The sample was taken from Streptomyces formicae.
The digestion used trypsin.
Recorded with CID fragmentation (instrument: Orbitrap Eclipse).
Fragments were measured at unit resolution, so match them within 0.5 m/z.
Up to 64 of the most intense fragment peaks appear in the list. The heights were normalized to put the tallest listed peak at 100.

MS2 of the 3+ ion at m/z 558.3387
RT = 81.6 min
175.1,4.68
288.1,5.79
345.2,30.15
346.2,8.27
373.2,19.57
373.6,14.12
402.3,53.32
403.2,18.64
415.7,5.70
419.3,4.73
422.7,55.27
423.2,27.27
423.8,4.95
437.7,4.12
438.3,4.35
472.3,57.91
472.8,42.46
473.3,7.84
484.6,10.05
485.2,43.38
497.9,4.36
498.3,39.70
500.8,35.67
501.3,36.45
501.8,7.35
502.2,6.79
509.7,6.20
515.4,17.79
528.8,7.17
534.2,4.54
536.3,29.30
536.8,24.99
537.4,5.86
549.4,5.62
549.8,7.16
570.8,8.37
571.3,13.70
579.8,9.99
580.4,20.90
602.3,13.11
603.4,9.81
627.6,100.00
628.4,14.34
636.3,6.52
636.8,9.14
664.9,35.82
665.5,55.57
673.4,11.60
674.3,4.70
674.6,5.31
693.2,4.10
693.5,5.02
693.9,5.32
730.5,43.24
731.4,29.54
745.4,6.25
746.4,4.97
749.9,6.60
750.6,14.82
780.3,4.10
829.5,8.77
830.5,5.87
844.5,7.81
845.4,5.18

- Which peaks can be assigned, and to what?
  175.1: y1 +R, 288.1: y2 +L, 345.2: y3 +G, 402.3: y4 +G, 515.4: y5 +L, 602.3: y6 +S, 673.4: y7 +A, 730.5: y8 +G, 829.5: y9 +V, 745.4: b6, 844.5: b7 +V, 472.3: b8^2+ +V, 501.3: b9^2+ +G, 536.3: b10^2+ +A, 579.8: b11^2+ +S, 636.8: b12^2+ +L, 664.9: b13^2+ +G, 693.5: b14^2+ +G, 749.9: b15^2+ +L, 570.8: b11-H2O^2+, 627.6: b12-H2O^2+, 403.2: y4 isotope, 830.5: y9 isotope, 845.4: b7 isotope

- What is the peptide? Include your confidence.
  {"(tmtpro)-AGAGIAVVGASLGGLR": "99%"}

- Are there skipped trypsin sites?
  The peptide contains none.

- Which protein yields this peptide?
  Ferredoxin reductase (KY5_2586c, A0A291Q848), residues 2 to 17.

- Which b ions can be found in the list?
  b6, b7, b8, b9, b10, b11, b12, b13, b14 and b15.

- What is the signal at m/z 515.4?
  Peak at m/z 515.4, assigned y5: the last 5 residues (LGGLR), charge 1+.